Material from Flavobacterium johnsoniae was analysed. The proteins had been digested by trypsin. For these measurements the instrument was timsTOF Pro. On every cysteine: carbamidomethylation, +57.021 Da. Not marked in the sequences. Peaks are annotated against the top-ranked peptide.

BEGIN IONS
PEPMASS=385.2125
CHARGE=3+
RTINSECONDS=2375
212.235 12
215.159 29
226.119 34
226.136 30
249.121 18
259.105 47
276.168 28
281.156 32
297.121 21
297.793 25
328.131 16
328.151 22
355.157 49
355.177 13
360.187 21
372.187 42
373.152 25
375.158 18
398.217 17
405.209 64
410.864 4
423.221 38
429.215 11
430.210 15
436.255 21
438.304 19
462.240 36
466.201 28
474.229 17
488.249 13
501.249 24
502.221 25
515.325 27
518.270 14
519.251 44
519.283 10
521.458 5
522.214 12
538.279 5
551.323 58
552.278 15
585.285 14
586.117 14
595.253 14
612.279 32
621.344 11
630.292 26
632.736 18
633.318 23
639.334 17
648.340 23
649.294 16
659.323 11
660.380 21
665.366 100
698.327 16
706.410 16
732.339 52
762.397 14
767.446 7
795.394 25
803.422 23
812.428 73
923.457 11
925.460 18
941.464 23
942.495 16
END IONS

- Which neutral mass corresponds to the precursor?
  Take the m/z, subtract 1.00728, multiply what remains by 3, and you get 1152.616 Da.

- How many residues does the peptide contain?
  Residue count: 9.

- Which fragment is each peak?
  y4++ 276.168 | internal-NKE 372.187 | y3-H2O 405.209 | y3 423.221 | y7-H2O++ 462.240 | y4 551.323 | y5-NH3 648.340 | y5 665.366 | y6-NH3 795.394 | y6 812.428 | y7-H2O 923.457 | y7 941.464

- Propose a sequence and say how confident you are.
  1. VIEFNKEFK - high

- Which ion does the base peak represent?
  m/z 665.366 is assigned as y5, that is, the last 5 residues (NKEFK), charge 1+.

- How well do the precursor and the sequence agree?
  By calculation the m/z is 385.2132, which means an error of -1.9 ppm.